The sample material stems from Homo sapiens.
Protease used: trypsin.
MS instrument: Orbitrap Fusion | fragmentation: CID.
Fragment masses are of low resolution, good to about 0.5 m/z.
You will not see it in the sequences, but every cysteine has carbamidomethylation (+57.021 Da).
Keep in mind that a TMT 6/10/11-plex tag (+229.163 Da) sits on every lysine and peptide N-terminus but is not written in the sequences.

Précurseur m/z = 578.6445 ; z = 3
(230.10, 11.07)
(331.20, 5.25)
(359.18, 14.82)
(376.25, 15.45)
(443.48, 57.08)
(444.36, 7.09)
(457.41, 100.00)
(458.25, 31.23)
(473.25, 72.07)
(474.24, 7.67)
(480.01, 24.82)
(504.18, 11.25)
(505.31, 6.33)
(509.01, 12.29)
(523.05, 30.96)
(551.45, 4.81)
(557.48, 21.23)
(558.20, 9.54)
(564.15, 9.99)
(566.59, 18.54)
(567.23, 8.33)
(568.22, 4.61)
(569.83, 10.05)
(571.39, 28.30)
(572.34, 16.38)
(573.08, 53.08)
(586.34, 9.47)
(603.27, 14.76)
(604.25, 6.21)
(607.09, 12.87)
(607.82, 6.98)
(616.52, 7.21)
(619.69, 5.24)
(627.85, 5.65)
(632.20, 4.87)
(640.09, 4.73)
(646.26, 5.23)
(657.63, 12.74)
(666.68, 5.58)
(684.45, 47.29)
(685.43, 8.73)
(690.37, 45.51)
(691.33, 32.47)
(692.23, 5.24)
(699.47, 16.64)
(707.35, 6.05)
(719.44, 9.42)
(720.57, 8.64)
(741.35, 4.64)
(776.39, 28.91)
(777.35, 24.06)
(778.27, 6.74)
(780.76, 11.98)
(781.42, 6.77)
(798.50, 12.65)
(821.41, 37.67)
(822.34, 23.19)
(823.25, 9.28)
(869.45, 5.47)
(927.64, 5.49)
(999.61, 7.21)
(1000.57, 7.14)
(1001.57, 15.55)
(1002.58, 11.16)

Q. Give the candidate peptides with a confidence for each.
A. TLQFGHMSVTVER
Match confidence: very high, 99%

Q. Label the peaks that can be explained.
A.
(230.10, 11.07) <none>
(331.20, 5.25) <b1>
(359.18, 14.82) <none>
(376.25, 15.45) <none>
(443.48, 57.08) <none>
(444.36, 7.09) <none>
(457.41, 100.00) <b6^2>
(458.25, 31.23) <none>
(473.25, 72.07) <none>
(474.24, 7.67) <none>
(480.01, 24.82) <y8^2>
(504.18, 11.25) <y4>
(505.31, 6.33) <none>
(509.01, 12.29) <none>
(523.05, 30.96) <b7^2>
(551.45, 4.81) <none>
(557.48, 21.23) <b8-H2O^2>
(558.20, 9.54) <none>
(564.15, 9.99) <none>
(566.59, 18.54) <b8^2>
(567.23, 8.33) <none>
(568.22, 4.61) <none>
(569.83, 10.05) <none>
(571.39, 28.30) <none>
(572.34, 16.38) <none>
(573.08, 53.08) <none>
(586.34, 9.47) <y5-NH3>
(603.27, 14.76) <y5>
(604.25, 6.21) <y5 iso1>
(607.09, 12.87) <none>
(607.82, 6.98) <none>
(616.52, 7.21) <none>
(619.69, 5.24) <none>
(627.85, 5.65) <none>
(632.20, 4.87) <none>
(640.09, 4.73) <none>
(646.26, 5.23) <y11^2>
(657.63, 12.74) <none>
(666.68, 5.58) <none>
(684.45, 47.29) <none>
(685.43, 8.73) <none>
(690.37, 45.51) <y6>
(691.33, 32.47) <none>
(692.23, 5.24) <none>
(699.47, 16.64) <none>
(707.35, 6.05) <none>
(719.44, 9.42) <b4>
(720.57, 8.64) <none>
(741.35, 4.64) <none>
(776.39, 28.91) <b5>
(777.35, 24.06) <none>
(778.27, 6.74) <none>
(780.76, 11.98) <b12^2>
(781.42, 6.77) <none>
(798.50, 12.65) <none>
(821.41, 37.67) <y7>
(822.34, 23.19) <y7 iso1>
(823.25, 9.28) <none>
(869.45, 5.47) <none>
(927.64, 5.49) <none>
(999.61, 7.21) <none>
(1000.57, 7.14) <none>
(1001.57, 15.55) <none>
(1002.58, 11.16) <none>

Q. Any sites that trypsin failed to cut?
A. No.

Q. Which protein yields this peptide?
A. Laminin subunit alpha-5 (LAMA5, O15230), residues 2836 to 2848.

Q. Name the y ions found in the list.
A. y4, y5, y6, y7, y8 and y11.